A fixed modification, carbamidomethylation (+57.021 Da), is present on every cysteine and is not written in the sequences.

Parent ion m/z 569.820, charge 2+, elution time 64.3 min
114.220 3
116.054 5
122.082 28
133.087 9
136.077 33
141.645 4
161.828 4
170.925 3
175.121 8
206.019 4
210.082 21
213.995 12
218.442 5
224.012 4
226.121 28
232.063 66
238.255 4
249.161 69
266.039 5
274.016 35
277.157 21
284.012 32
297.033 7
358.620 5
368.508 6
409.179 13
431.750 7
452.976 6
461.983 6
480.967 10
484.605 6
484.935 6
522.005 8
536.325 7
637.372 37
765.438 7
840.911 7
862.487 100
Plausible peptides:
1) YLPQTYVVR (99%)
Formula: C54H83N13O14
Cleavages seen: 5 of 8
From protein: Integral membrane protein 2A (ITM2A, O43736)
Protein's organism: Homo sapiens
Stretches of unproven order: Y1-L2, Y6-V8
Ion assignments:
114.220 3 n/a
116.054 5 n/a
122.082 28 n/a
133.087 9 n/a
136.077 33 immonium Y
141.645 4 n/a
161.828 4 n/a
170.925 3 n/a
175.121 8 y1
206.019 4 n/a
210.082 21 n/a
213.995 12 n/a
218.442 5 n/a
224.012 4 n/a
226.121 28 PQ internal
232.063 66 n/a
238.255 4 n/a
249.161 69 a2
266.039 5 n/a
274.016 35 n/a
277.157 21 b2
284.012 32 n/a
297.033 7 n/a
358.620 5 n/a
368.508 6 n/a
409.179 13 n/a
431.750 7 y7^2
452.976 6 n/a
461.983 6 n/a
480.967 10 n/a
484.605 6 n/a
484.935 6 n/a
522.005 8 n/a
536.325 7 y4
637.372 37 y5
765.438 7 y6
840.911 7 n/a
862.487 100 y7

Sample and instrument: The biological material was derived from Homo sapiens. Digest: trypsin. Method used for fragmentation: HCD.